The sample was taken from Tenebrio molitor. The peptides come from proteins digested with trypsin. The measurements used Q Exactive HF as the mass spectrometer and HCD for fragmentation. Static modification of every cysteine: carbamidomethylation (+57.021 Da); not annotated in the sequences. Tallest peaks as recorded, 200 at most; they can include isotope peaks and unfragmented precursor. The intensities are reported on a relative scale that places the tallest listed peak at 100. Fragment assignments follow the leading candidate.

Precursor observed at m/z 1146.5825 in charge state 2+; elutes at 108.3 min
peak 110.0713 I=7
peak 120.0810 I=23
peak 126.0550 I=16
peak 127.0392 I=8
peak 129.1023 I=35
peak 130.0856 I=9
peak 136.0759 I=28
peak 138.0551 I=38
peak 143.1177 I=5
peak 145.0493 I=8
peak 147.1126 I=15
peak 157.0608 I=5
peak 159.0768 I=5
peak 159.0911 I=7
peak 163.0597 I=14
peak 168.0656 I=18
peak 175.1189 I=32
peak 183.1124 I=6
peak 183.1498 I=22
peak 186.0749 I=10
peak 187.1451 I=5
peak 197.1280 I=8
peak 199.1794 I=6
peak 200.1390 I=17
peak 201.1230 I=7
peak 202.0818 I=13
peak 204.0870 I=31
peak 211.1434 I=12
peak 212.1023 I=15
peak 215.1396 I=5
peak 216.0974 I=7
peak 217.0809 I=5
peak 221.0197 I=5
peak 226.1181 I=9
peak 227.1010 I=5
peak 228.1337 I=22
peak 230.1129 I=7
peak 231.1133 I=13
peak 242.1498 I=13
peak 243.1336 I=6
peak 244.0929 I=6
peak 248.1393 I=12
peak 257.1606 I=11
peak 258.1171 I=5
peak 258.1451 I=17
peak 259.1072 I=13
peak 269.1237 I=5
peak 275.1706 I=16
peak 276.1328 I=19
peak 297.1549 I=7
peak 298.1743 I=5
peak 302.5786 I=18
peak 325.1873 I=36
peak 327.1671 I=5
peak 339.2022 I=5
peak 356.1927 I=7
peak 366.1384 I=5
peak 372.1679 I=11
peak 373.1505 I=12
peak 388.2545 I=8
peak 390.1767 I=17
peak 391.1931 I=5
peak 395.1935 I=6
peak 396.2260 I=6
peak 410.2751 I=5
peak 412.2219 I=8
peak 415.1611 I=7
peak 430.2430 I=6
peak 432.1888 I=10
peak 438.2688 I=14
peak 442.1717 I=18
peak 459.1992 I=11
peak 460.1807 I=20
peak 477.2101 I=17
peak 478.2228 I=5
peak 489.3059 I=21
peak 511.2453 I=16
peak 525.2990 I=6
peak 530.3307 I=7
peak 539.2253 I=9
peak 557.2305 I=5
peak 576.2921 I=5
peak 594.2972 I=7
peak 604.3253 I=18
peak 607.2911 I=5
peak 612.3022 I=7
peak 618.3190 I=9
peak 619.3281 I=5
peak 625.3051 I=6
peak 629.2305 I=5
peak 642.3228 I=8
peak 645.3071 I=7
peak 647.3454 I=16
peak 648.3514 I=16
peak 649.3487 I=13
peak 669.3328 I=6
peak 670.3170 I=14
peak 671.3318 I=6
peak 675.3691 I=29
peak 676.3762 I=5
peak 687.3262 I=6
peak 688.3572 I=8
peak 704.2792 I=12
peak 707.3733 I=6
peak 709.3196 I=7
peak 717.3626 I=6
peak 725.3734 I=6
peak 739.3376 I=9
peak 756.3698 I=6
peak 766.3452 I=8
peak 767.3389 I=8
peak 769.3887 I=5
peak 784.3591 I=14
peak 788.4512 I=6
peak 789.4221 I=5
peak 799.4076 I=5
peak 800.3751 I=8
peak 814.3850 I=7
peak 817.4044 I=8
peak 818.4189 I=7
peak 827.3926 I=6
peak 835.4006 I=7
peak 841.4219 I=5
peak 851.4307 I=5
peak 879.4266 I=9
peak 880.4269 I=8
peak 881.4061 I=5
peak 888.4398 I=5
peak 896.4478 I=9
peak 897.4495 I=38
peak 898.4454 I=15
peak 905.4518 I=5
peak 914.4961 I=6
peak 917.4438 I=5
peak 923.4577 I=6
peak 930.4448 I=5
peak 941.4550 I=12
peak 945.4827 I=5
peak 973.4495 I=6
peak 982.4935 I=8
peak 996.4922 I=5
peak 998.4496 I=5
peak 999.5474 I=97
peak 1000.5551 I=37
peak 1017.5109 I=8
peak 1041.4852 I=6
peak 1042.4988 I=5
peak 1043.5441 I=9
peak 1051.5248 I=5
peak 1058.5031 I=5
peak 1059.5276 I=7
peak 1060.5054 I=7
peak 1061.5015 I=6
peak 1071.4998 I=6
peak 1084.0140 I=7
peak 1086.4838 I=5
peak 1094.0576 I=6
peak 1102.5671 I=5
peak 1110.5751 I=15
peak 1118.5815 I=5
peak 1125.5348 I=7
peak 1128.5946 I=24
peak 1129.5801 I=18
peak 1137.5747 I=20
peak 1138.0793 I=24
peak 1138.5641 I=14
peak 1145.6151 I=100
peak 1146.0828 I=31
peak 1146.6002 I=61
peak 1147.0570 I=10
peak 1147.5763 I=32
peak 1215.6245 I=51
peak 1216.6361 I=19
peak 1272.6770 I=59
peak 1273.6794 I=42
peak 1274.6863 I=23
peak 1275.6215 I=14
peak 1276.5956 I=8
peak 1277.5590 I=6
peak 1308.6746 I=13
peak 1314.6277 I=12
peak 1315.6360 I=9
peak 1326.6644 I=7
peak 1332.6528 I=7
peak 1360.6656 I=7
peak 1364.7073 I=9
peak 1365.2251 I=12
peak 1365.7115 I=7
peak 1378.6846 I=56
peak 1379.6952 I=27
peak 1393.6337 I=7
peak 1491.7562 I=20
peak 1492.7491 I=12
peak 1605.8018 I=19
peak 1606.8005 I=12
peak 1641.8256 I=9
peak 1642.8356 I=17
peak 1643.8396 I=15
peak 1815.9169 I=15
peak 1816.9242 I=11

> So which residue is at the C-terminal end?
Lysine [K].

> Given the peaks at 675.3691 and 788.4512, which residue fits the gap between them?
The observed gap, 113.0821, agrees with the residue mass of leucine or isoleucine (L/I), 113.0841.

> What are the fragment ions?
147.1126: y1 +K; 275.1706: y2 +Q; 388.2545: y3 +I; 489.3059: y4 +T; 604.3253: y5 +D; 675.3691: y6 +A; 788.4512: y7 +I; 999.5474: y9 +PN; 1128.5946: y10 +E; 1215.6245: y11 +S; 1378.6846: y12 +Y; 1491.7562: y13 +L; 1605.8018: y14 +N; 1815.9169: y16 +PI; 276.1328: b2 +QF; 390.1767: b3 +N; 477.2101: b4 +S; 129.1023: y1-H2O; 130.0856: y1-NH3; 257.1606: y2-H2O; 258.1451: y2-NH3; 1110.5751: y10-H2O; 1360.6656: y12-H2O; 851.4307: y15-NH3^2; 259.1072: b2-NH3; 372.1679: b3-H2O; 373.1505: b3-NH3; 459.1992: b4-H2O; 460.1807: b4-NH3; 557.2305: b5-NH3; 669.3328: b6-H2O; 670.3170: b6-NH3; 784.3591: b7-NH3; 896.4478: b8-H2O; 897.4495: b8-NH3; 1059.5276: b9-H2O; 1060.5054: b9-NH3; 1275.6215: b11-H2O; 1276.5956: b11-NH3; 248.1393: a2; 1137.5747: parent-H2O^2; 183.1498: internal-PI-CO; 187.1451: internal-TI-CO; 197.1280: internal-TI-H2O; 200.1390: internal-IN-CO; 202.0818: internal-NS; 211.1434: internal-PI; 212.1023: internal-PN; 215.1396: internal-TI; 217.0809: internal-SE; 227.1010: internal-EP; 228.1337: internal-IN; 242.1498: internal-IQ; 298.1743: internal-SPI; 325.1873: internal-PIN; 396.2260: internal-PNIA; 412.2219: internal-NSPI; 438.2688: internal-PINL; 612.3022: internal-PNIADT; 120.0810: Imm-F; 136.0759: Imm-Y; 676.3762: y6+i; 898.4454: b8-NH3+i; 1000.5551: y9+i; 1061.5015: b9-NH3+i; 1138.0793: parent-H2O^2+i; 1216.6361: y11+i; 1379.6952: y12+i; 1492.7491: y13+i; 1606.8005: y14+i; 1816.9242: y16+i

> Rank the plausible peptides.
QFNSPINLYSEPNIADTIQK (confidence 99%)

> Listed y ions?
y1, y2, y3, y4, y5, y6, y7, y9, y10, y11, y12, y13, y14 and y16.

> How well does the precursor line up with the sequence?
Against the calculated m/z of 1146.5790, the error is +3.1 ppm.

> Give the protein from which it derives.
PDZ domain-containing protein (GEV33_014073, A0A8J6L7F6), residues 533 to 552.

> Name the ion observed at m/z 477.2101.
m/z 477.2101 represents b4, namely the first 4 residues (QFNS), charge 1+.